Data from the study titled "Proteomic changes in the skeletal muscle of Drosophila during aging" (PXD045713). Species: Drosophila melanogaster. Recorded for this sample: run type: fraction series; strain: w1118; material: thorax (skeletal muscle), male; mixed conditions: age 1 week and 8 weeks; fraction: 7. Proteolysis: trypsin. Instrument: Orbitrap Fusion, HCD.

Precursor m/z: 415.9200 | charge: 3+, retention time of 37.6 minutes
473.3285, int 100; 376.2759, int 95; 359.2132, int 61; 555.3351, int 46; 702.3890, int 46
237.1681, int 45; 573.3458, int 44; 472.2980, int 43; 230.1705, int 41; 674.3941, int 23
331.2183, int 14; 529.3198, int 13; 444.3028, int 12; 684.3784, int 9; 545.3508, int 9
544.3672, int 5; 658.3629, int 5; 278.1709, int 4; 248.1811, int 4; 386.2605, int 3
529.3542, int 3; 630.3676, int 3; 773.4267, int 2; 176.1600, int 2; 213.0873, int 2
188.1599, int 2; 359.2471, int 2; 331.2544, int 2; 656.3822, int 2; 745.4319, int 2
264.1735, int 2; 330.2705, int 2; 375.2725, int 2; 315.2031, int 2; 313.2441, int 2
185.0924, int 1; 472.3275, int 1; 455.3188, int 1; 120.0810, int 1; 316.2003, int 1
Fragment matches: 376.2759 is y1 +K[TMT6plex] | 473.3285 is y2 +P | 237.1681 is y2++ | 544.3672 is y3 +A | 359.2132 is b1 +[TMT6plex]-E | 472.2980 is b2 +L | 573.3458 is b3 +T | 702.3890 is b4 +E | 773.4267 is b5 +A | 359.2471 is y1-NH3 | 455.3188 is y2-H2O | 264.1735 is y3-NH3++ | 656.3822 is y4-NH3 | 555.3351 is b3-H2O | 684.3784 is b4-H2O | 331.2183 is a1 | 444.3028 is a2 | 545.3508 is a3 | 674.3941 is a4 | 745.4319 is a5 | 230.1705 is cleaved tag
Candidates, best first:
#1 [TMT6plex]-ELTEAPK[TMT6plex] 0.99
Modifications: a TMT 6/10/11-plex tag on the N-terminus and a TMT 6/10/11-plex tag on K7
Molecular formula: C50[13C]8H98N10[15N]2O17
Calculated monoisotopic mass: 1244.7382 Da
Precursor error: -0.0 ppm
Bonds covered: 6 of 6
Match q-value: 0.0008
Residues the ladder does not order: none